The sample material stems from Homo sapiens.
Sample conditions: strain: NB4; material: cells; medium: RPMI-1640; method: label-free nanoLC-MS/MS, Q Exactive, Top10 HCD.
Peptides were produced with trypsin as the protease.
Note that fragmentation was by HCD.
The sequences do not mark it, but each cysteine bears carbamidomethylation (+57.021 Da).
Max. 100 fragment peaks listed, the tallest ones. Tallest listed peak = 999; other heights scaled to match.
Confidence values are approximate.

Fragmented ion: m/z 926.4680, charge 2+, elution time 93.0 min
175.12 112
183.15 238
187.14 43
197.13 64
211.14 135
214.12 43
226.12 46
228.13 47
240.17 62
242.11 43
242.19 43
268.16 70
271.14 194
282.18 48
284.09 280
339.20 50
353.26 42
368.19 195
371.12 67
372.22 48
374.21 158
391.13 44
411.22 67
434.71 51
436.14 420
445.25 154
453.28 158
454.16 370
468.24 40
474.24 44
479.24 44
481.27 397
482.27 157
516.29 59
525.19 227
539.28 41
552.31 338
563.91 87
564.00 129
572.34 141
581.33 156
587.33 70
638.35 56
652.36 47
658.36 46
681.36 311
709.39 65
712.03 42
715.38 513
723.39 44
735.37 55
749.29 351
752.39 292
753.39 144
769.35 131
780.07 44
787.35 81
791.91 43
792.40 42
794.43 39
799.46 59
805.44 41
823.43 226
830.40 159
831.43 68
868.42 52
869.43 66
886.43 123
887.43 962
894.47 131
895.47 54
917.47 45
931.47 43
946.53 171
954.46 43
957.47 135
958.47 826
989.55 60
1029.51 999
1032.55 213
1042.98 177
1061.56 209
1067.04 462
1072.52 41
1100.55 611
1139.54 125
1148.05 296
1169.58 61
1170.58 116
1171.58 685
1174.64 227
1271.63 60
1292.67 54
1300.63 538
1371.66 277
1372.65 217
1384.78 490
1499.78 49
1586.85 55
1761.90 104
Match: [Carbamyl]-GLGPLAEAAAAGDGAAAAGAAR
ID confidence: 99%
Mods: carbamylation on the N-terminus
Elemental formula: C76H126N26O28
Mass error: -1.1 ppm
Backbone bonds with an ion: 18 of 21
Protein match: Striatin (STRN, O43815)
Protein positions: 23-44
Taxon: Homo sapiens
Observed mass: 1850.921 Da
Peak assignments:
mz,ion
175.12,y(1)
374.21,y(4)
445.25,y(5)
516.29,y(6)
587.33,y(7)
658.36,y(8)
715.38,y(9)
830.40,y(10)
887.43,y(11)
958.47,y(12)
1029.51,y(13)
1100.55,y(14)
1171.58,y(15)
1300.63,y(16)
1371.66,y(17)
214.12,b(2)
271.14,b(3)
368.19,b(4)
481.27,b(5)
552.31,b(6)
681.36,b(7)
752.39,b(8)
823.43,b(9)
894.47,b(10)
869.43,y(11)-H2O
453.28,a(5)
917.47,precursor-H2O++
183.15,internal PL-CO
211.14,internal PL
268.16,internal LGP
282.18,internal PLA
339.20,internal GPLA
411.22,internal PLAE